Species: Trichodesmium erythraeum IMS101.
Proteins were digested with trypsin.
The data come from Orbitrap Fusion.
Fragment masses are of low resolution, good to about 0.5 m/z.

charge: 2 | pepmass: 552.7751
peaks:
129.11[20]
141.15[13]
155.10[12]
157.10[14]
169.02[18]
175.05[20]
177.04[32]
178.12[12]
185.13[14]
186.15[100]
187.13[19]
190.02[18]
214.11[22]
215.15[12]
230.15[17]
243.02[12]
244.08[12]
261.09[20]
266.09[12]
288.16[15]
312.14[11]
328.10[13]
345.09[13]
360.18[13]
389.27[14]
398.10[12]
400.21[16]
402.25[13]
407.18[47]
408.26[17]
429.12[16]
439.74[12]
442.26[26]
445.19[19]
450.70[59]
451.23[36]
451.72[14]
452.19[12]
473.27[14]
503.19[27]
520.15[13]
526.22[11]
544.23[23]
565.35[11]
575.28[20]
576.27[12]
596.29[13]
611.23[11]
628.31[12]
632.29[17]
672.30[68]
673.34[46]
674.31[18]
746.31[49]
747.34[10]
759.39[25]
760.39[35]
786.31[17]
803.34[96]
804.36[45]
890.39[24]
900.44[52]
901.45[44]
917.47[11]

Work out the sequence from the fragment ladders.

Precursor m/z 552.7751 at 2+ works out to 1103.536 Da neutral mass.

From a start of water plus a proton (19.018), the y ions read from the C-terminal end:
y1 175.05: +156.03 = R
y2 288.16: +113.11 = L/I
y4 503.19: +215.03 = perhaps K/Q + S, or N + T (order unknown)
y5 632.29: +129.10 = E
y6 746.31: +114.02 = N
y7 803.34: +57.03 = G
y8 900.44: +97.10 = P
Difference between MH+ and the last y ion: 204.10 = perhaps F + G, or G + M(+15.99) (order unknown)

Together the steps give [gap 204.10]PGNE[gap 215.03]LR, with each open stretch written as its mass. Read L as L or I.

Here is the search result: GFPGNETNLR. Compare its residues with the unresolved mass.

GF accounts for the 204.10 gap (calc. 204.090).
TN accounts for the 215.03 gap (calc. 215.091).
Whole peptide: calculated 1103.536 Da, measured 1103.536.

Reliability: very strong
Peak labels: 175.05 -> y1; 288.16 -> y2; 503.19 -> y4; 632.29 -> y5; 746.31 -> y6; 803.34 -> y7; 900.44 -> y8; 450.70 -> y8(2+); 473.27 -> b5; 157.10 -> y1-H2O; 786.31 -> y7-NH3; 177.04 -> a2; 445.19 -> a5; 402.25 -> y3 or y7(2+); 747.34 -> y6 iso1; 804.36 -> y7 iso1